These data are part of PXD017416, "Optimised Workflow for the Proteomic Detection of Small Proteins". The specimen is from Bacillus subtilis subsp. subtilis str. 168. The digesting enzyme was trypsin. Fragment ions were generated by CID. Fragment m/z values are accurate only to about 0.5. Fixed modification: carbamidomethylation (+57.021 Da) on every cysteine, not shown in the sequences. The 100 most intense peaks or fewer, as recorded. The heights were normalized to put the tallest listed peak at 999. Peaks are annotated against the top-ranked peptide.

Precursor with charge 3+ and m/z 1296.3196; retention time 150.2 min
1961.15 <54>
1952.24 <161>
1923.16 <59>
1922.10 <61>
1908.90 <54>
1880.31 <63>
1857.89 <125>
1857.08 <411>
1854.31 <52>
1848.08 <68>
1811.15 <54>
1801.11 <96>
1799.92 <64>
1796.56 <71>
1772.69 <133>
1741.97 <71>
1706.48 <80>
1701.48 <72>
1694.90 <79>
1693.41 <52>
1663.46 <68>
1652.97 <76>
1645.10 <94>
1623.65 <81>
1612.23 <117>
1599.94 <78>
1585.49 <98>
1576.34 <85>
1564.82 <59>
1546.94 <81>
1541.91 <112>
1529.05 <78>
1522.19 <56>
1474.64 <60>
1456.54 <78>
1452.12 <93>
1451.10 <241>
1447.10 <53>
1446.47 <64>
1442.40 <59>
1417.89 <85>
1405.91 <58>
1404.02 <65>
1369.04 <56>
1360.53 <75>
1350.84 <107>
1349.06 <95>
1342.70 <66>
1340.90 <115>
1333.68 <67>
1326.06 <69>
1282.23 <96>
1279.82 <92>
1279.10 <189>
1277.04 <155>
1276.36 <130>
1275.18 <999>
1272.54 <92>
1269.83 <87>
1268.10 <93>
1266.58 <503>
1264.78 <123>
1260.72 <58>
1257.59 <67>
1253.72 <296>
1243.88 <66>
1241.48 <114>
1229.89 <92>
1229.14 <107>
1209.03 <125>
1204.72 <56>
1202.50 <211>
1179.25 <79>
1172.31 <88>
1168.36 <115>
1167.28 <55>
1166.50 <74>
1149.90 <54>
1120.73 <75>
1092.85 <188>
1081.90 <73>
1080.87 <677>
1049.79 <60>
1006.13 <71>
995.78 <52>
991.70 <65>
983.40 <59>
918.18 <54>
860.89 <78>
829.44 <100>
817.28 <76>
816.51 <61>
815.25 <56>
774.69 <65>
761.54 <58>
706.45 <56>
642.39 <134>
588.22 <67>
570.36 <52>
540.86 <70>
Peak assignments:
642.39 → y5+
1080.87 → y9+
1209.03 → y10+
1451.10 → y12+
1522.19 → y13+
983.40 → y17++
1326.06 → y24++
1350.84 → b11+
1623.65 → b29++
1857.08 → b33++
1081.90 → y9+ isotope
1452.12 → y12+ isotope
Putative peptide: (carb)-EMSEFTKNNILSQASQAMLAQANQQPQNVLQLLR
Confidence: 0.35
Alternatives: n/a